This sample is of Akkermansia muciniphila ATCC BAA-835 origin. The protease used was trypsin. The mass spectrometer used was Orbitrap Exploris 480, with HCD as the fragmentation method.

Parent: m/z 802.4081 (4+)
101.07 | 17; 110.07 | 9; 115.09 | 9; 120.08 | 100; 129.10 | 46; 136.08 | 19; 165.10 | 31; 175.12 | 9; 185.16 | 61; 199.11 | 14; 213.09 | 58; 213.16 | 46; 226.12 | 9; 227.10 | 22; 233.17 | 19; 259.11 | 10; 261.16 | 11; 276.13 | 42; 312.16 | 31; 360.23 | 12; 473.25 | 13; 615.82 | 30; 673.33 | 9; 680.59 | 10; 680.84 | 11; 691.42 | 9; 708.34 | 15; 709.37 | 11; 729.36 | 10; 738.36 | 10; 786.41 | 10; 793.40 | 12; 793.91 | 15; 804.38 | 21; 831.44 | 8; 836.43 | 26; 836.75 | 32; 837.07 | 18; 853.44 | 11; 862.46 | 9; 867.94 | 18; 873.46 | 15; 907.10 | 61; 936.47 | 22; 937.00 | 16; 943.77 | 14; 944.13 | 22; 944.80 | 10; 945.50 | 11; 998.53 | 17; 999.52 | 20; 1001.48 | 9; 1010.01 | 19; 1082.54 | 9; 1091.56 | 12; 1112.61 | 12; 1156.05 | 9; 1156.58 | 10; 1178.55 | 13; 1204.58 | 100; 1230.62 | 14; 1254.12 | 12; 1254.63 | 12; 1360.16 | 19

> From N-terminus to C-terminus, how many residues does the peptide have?
Residues: 26.

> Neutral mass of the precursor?
It is 3205.603 Da, since (m/z − 1.00728) × 4 gives that value.

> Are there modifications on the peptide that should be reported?
No, none.

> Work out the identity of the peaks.
y1 +R = 175.12 | y7 = 945.50 | y7++ = 473.25 | y10 +GVE = 1230.62 | y10++ = 615.82 | y11++ +D = 673.33 | y13++ +IL = 786.41 | y14++ +Y = 867.94 | y15++ +H = 936.47 | y16++ +F = 1010.01 | y18++ +EY = 1156.05 | y19++ +P = 1204.58 | y20++ +V = 1254.12 | y20+++ = 836.43 | y22++ +PD = 1360.16 | y22+++ = 907.10 | b2 +VI = 213.16 | b3 +F = 360.23 | y9-NH3 = 1156.58 | y16-NH3++ = 1001.48 | y17-H2O++ = 1082.54 | a2 = 185.16 | int PE-CO = 199.11 | int PD = 213.09 | int QP = 226.12 | int PE = 227.10 | int IF-CO = 233.17 | int IF = 261.16 | int FQ = 276.13 | int PDV = 312.16 | imm(Q) = 101.07 | imm(H) = 110.07 | imm(F) = 120.08 | imm(Y) = 136.08

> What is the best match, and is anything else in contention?
VIFQPDVPEYFHYILDGVEPEMKERR
ID confidence: almost certain, 99%

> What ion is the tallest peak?
Peak at m/z 1204.58, assigned y19++: the last 19 residues (PEYFHYILDGVEPEMKERR), charge 2+.